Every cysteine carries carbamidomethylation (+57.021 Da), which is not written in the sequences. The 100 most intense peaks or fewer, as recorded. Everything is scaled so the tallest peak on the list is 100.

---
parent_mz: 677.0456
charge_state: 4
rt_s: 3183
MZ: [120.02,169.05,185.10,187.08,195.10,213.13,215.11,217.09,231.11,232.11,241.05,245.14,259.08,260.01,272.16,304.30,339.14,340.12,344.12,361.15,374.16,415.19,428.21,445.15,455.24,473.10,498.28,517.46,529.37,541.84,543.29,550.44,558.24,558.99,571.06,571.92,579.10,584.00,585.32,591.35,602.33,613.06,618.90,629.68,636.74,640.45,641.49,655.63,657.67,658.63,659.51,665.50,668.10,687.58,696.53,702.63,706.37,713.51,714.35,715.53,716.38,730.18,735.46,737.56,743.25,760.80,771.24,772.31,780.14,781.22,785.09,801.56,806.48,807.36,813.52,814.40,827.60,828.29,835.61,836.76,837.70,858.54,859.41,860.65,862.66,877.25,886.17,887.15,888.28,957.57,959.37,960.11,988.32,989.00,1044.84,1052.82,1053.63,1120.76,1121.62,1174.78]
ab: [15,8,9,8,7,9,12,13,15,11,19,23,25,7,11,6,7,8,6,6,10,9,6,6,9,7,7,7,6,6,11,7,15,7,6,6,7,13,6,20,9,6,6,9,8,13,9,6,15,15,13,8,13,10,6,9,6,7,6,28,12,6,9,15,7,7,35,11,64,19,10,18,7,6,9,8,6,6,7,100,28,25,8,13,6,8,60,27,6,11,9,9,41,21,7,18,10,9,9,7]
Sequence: EEVDEEGFVIEDGHYVSGSEHEGR (0.99)
Chemical formula: C114H165N31O46; Calculated mass: 2704.1525 Da; Precursor error: +0.3 ppm; Intensity explained: 45%; Backbone bonds with an ion: 15 of 23; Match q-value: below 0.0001; Protein match: Transmembrane protein (TGME49_311230, A0A125YPQ0); Protein positions: 3962-3985; Protein's organism: Toxoplasma gondii; Residues whose order the peaks leave open: G7-F8, G13-Y15, G18-E20, E22-R24
Annotation:
* 361.15 = y3 +EGR
* 498.28 = y4 +H
* 771.24 = y7 +GSE
* 858.54 = y8 +S
* 957.57 = y9 +V
* 657.67 = y12^2 +GHY
* 715.53 = y13^2 +D
* 780.14 = y14^2 +E
* 836.76 = y15^2 +I
* 558.24 = y15^3
* 886.17 = y16^2 +V
* 988.32 = y18^2 +GF
* 1052.82 = y19^2 +E
* 1174.78 = y21^2 +DE
* 259.08 = b2 +EE
* 473.10 = b4 +VD
* 602.33 = b5 +E
* 215.11 = y2-NH3
* 344.12 = y3-NH3
* 241.05 = b2-H2O
* 340.12 = b3-H2O
* 455.24 = b4-H2O
* 231.11 = a2
* 120.02 = F immonium
* 772.31 = y7 isotope
* 859.41 = y8 isotope

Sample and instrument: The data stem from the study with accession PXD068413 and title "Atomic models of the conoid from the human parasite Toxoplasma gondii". The material is from Toxoplasma gondii. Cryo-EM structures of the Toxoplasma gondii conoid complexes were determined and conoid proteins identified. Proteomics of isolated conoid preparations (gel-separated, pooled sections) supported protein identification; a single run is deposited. The proteins underwent trypsin digestion. For these measurements the instrument was Orbitrap Eclipse. Fragment masses are of low resolution, good to about 0.5 m/z.